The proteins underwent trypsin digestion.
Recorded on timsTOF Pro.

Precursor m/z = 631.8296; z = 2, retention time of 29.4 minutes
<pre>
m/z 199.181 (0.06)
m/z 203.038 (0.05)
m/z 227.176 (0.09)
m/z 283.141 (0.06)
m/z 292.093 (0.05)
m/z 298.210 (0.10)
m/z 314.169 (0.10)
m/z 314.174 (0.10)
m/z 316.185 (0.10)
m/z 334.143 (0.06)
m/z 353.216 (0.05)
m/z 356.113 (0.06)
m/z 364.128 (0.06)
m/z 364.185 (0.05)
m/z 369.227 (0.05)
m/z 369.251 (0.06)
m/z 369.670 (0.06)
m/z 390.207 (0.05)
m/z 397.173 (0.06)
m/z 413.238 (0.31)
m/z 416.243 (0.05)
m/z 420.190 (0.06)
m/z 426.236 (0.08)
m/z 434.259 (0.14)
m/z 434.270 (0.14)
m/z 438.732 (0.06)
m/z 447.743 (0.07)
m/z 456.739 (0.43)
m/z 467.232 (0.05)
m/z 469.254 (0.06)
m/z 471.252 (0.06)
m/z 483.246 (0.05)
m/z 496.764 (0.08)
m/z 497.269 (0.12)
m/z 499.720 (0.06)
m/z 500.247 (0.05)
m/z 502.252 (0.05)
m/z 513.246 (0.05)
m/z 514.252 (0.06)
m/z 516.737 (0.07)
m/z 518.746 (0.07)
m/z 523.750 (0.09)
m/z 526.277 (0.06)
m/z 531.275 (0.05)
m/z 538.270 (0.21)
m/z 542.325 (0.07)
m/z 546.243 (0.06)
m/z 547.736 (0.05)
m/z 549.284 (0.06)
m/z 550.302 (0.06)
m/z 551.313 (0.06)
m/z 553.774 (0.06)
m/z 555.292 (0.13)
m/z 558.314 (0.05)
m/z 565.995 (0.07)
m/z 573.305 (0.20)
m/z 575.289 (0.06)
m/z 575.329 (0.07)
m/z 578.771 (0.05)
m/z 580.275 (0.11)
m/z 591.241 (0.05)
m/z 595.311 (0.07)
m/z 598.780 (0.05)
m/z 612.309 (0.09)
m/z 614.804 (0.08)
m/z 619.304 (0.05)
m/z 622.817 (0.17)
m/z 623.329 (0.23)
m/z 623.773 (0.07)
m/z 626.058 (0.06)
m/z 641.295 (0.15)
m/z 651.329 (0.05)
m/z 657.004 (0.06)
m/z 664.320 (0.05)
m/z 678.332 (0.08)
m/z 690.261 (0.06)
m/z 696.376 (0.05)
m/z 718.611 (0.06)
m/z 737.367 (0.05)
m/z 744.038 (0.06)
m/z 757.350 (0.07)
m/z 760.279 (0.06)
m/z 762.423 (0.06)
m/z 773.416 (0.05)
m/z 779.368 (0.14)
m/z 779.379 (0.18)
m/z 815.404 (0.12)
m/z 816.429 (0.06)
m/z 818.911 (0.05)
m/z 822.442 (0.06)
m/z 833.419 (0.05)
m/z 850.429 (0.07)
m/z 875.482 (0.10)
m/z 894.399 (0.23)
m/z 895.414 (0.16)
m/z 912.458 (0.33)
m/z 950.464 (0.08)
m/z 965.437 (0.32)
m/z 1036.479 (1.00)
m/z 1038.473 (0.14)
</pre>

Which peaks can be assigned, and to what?
y10+ = 1036.479 | y9+ = 965.437 | y8+ = 894.399 | y7+ = 779.379 | precursor-H2O++ = 622.817 | y4+ = 434.259 | b3+ = 298.210 | b2+ = 227.176 | y6+ = 678.332 | y10++ = 518.746 | b4+ = 369.251 | a2+ = 199.181 | y5+ = 549.284 | y11++ = 575.289 | y5-H2O+ = 531.275 | y4-H2O+ = 416.243

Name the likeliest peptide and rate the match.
{"LIAADTEDSSLK": "99%"}

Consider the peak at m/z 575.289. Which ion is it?
The ion observed at m/z 575.289 is y11++. It represents the last 11 residues (IAADTEDSSLK), charge 2+.

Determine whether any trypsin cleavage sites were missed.
None.

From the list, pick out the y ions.
y4, y5, y6, y7, y8, y9, y10 and y11.

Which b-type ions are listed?
b2, b3 and b4.